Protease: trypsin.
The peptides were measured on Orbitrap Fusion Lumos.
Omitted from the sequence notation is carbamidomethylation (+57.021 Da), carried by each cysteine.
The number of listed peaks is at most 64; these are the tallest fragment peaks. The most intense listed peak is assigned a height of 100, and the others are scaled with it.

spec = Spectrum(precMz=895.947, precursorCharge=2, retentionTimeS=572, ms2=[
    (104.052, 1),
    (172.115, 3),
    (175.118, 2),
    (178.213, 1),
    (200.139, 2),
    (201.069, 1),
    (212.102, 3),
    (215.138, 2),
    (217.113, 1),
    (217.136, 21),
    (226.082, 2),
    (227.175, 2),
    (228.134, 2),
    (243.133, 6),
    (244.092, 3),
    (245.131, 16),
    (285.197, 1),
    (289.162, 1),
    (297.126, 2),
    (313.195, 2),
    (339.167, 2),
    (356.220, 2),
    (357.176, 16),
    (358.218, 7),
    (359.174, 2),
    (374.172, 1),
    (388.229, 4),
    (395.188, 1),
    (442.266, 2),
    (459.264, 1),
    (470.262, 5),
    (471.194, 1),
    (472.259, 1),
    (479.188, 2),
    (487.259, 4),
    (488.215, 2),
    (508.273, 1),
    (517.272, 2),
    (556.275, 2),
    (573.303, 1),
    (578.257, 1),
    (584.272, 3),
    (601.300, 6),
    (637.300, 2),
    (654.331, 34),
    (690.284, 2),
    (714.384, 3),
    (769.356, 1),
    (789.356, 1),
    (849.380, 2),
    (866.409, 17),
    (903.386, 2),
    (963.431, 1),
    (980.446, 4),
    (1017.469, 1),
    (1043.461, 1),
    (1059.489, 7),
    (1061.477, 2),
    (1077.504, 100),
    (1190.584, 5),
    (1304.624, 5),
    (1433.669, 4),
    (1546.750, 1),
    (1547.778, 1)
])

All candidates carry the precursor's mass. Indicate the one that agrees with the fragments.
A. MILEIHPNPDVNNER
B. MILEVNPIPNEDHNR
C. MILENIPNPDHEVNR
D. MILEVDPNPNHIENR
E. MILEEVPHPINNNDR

Result: C, MILENIPNPDHEVNR. Matching the b and y ions to the spectrum gives 7 for A, 8 for B, 18 for C, 8 for D and 7 for E.

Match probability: 99%
Assigned peaks:
1077.504 y9
654.331 y5
217.136 a2
866.409 y7
245.131 b2
357.176 int. LEN
358.218 b3
1059.489 y9-H2O
243.133 int. LE
601.300 b5
1190.584 y10
1304.624 y11
470.262 int. ILEN
388.229 y3
1433.669 y12
487.259 b4
980.446 y8
244.092 int. EN
714.384 b6
584.272 b5-NH3
212.102 int. PN
200.139 int. NI-CO
517.272 y4
690.284 int. PNPDHE
356.220 int. ILE
637.300 y5-NH3
226.082 int. EN-H2O
175.118 y1
849.380 y7-NH3
339.167 int. LEN-H2O
215.138 int. LE-CO
228.134 int. NI
227.175 int. IL
479.188 int. PDHE
289.162 y2
578.257 int. PDHEV
1546.750 y13
769.356 y6
963.431 y8-NH3
573.303 a5
459.264 a4
104.052 M immonium